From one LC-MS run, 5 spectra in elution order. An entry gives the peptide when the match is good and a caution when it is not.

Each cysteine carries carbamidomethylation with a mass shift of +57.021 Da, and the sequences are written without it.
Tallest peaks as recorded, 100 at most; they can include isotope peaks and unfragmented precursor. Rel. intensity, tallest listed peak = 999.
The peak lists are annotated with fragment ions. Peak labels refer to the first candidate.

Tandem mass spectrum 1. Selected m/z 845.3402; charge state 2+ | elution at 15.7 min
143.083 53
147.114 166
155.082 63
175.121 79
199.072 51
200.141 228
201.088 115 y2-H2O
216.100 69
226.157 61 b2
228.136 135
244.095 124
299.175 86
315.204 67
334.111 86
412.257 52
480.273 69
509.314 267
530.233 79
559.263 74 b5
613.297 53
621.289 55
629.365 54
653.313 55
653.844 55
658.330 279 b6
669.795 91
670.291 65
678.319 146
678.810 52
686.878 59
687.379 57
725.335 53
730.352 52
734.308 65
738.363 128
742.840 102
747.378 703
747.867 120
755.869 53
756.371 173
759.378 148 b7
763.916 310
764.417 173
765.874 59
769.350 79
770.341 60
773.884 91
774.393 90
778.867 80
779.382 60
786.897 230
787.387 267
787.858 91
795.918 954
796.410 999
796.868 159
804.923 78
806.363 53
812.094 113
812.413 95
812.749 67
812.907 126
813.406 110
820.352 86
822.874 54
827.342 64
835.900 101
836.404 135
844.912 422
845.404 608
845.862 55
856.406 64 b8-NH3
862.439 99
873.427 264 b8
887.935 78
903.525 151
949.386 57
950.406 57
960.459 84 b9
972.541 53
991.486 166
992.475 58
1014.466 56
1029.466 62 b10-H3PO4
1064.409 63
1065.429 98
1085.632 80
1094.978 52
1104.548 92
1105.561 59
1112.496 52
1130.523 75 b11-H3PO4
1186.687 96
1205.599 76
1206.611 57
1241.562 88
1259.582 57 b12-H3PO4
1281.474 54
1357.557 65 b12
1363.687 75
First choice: KPDSMVTNSS[Phospho]TENEA
Probability correct: 70%
Close rivals: KPDSMVTNSST[Phospho]ENEA 10%; KPDSMVTNS[Phospho]STENEA 10%

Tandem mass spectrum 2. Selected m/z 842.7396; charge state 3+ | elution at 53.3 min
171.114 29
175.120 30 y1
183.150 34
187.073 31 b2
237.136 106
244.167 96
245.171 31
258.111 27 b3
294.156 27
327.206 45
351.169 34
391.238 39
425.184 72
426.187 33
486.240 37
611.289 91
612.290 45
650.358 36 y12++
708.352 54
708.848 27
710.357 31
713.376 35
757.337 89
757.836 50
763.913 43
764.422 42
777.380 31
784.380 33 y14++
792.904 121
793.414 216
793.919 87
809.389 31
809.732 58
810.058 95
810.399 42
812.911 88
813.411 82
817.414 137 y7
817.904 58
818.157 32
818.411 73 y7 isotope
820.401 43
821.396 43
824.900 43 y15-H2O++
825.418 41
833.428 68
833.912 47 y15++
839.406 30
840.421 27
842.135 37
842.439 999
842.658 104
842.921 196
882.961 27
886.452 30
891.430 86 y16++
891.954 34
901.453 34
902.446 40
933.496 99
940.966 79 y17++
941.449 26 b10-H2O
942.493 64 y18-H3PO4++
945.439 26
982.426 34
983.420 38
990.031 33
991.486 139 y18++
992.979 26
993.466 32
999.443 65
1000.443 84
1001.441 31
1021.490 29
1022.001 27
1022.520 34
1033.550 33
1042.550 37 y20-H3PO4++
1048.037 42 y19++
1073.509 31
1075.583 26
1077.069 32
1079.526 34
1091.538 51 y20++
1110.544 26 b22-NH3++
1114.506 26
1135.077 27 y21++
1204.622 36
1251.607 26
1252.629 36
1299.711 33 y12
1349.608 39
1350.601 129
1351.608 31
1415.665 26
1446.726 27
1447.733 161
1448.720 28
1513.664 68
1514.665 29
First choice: ADASSLTVDVTS[Phospho]PASKVPTTVEDR
Probability correct: 95%

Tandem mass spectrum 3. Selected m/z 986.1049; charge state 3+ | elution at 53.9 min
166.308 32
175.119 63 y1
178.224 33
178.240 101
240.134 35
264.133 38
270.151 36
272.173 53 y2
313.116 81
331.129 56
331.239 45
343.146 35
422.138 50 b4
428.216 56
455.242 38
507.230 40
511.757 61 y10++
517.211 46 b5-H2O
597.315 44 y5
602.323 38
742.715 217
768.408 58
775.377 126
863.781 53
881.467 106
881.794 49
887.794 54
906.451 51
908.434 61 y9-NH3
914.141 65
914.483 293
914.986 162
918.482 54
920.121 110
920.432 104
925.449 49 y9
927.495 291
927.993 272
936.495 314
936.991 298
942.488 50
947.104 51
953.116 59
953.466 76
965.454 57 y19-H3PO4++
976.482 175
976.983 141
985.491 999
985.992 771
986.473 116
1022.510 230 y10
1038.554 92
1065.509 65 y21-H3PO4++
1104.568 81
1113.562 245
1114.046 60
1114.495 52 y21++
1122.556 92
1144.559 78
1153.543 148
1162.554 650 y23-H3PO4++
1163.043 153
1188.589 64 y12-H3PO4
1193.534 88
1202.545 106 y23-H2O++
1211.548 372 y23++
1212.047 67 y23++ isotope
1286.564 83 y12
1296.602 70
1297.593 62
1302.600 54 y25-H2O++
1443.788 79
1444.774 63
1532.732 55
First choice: SSCSLPPSLTTSTLAS[Phospho]PS[Phospho]PPSSGHSTPR
Probability correct: 80%

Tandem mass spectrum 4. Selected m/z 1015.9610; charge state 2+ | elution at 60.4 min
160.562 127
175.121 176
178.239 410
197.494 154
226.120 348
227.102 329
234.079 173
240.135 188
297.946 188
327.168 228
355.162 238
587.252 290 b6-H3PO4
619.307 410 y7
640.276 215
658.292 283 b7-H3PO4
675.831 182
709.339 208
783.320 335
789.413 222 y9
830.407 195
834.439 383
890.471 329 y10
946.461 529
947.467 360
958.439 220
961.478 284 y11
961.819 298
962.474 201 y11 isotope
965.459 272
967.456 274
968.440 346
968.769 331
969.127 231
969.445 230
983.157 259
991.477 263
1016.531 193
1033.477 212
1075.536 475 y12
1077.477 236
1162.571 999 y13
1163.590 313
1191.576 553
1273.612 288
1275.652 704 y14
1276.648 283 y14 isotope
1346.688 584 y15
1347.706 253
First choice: GSMES[Phospho]LALSNATGLSAEGGAK
Probability correct: 70%
Close rivals: GS[Phospho]MESLALSNATGLSAEGGAK 20%

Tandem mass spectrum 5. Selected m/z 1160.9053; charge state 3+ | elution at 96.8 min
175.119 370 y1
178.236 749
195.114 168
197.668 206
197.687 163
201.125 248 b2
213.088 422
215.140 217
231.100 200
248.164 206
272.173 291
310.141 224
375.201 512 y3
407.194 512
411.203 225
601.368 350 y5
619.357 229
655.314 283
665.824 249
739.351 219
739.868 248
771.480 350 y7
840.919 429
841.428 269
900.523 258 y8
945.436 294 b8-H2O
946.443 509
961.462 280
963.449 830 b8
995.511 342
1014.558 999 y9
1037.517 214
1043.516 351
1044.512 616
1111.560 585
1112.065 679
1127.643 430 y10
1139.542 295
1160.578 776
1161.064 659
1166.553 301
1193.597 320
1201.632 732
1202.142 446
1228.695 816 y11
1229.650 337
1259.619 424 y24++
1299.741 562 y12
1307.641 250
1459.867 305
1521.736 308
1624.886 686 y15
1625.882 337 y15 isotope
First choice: SLEQYDQVPDGVS[Phospho]GTSLPDLATLNEGILLAER
Probability correct: 40%
Close rivals: SLEQYDQVPDGVSGTS[Phospho]LPDLATLNEGILLAER 40%; SLEQYDQVPDGVSGT[Phospho]SLPDLATLNEGILLAER 10%

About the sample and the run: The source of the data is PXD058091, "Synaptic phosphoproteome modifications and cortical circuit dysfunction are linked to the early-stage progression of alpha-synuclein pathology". Source species: Mus musculus. Sample conditions: strain: C57; material: sensorimotor cortex homogenate; treatment: alpha-synuclein preformed fibrils; time: 3 months post-injection; extract: phosphopeptide enrichment (PolyMAC). Proteins were digested with trypsin. Spectra were acquired by HCD fragmentation; the instrument was Orbitrap Fusion Lumos.